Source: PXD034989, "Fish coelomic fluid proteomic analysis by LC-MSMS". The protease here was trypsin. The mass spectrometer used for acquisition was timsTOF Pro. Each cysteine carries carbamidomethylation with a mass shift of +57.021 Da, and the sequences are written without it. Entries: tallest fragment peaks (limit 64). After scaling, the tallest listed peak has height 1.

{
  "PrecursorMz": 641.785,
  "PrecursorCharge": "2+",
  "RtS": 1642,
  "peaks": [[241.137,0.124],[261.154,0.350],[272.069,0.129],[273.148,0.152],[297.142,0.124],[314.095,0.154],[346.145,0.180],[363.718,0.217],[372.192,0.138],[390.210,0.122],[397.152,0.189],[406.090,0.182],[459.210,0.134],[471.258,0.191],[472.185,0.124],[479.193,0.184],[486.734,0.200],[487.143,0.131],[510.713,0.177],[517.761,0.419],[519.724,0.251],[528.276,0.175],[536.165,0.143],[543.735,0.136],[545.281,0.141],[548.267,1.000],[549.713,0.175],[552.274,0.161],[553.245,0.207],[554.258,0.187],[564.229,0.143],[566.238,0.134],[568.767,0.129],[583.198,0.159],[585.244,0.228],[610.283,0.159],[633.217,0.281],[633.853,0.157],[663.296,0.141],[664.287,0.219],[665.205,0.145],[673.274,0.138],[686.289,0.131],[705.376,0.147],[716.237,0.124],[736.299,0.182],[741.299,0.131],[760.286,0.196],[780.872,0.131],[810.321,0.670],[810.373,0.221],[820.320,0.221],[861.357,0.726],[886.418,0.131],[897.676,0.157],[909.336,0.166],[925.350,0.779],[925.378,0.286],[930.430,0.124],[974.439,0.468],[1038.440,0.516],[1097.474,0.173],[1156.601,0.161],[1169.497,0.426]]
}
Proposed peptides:
* LMLDM[Oxidation]DGTENK: 0.80
* IMLDM[Oxidation]DGTENK: 0.20
Neutral mass: 1281.555 Da
Explained peaks, taking the likeliest candidate:
- 261.154: y2+
- 372.192: y3-H2O+
- 397.152: y7-NH3++
- 510.713: y9-H2O++
- 519.724: y9++
- 548.267: y5+
- 553.245: y10-CH4SO++
- 585.244: y10++
- 663.296: y6+
- 810.321: y7+
- 861.357: y8-CH4SO+
- 925.350: y8+
- 974.439: y9-CH4SO+
- 1038.440: y9+
- 1169.497: y10+